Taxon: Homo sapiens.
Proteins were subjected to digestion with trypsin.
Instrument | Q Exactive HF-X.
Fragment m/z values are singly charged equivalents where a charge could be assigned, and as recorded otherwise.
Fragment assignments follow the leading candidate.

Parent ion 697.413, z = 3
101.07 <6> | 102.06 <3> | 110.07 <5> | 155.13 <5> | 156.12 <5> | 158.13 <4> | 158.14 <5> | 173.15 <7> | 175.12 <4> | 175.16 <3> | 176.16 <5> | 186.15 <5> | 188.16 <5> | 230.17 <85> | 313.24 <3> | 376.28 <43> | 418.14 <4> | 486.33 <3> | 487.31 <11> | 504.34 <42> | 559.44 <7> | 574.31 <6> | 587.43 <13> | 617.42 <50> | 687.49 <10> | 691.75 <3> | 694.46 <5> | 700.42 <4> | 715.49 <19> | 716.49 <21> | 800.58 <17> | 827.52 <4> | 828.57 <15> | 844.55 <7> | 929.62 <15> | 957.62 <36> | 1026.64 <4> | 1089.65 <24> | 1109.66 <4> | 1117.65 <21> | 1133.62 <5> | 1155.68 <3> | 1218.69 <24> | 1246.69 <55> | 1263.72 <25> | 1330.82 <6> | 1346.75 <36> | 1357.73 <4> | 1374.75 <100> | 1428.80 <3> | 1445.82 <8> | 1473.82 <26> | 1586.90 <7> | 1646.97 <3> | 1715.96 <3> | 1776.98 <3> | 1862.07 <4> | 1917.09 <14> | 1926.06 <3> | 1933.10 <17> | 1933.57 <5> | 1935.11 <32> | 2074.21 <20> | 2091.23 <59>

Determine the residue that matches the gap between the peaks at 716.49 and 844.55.
Subtraction gives 128.06, which matches the residue mass of glutamine (Q) (128.06).

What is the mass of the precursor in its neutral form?
2089.217 Da, the result of (m/z minus 1.00728) times 3.

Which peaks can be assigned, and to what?
376.28 y1 +K(+229.16), 504.34 y2 +Q, 617.42 y3 +L, 716.49 y4 +V, 844.55 y5 +Q, 1133.62 y7 +C(+57.02)E, 587.43 b1 +(+229.16)-K(+229.16), 715.49 b2 +Q, 828.57 b3 +L, 957.62 b4 +E, 1117.65 b5 +C(+57.02), 1246.69 b6 +E, 1374.75 b7 +Q, 1473.82 b8 +V, 1586.90 b9 +L, 486.33 y2-H2O, 487.31 y2-NH3, 827.52 y5-NH3, 1357.73 b7-NH3, 559.44 a1, 687.49 a2, 800.58 a3, 929.62 a4, 1089.65 a5, 1218.69 a6, 1346.75 a7, 1445.82 a8, 691.75 precursor-NH3 3+, 418.14 int. C(+57.02)EQ, 101.07 immonium Q, 102.06 immonium E, 230.17 cleaved tag

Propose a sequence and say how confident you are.
(+229.16)-K(+229.16)QLEC(+57.02)EQVLQK(+229.16)
Probability: 0.99
Next best: none close

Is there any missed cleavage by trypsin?
1 (after K1).

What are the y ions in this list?
y1, y2, y3, y4, y5 and y7.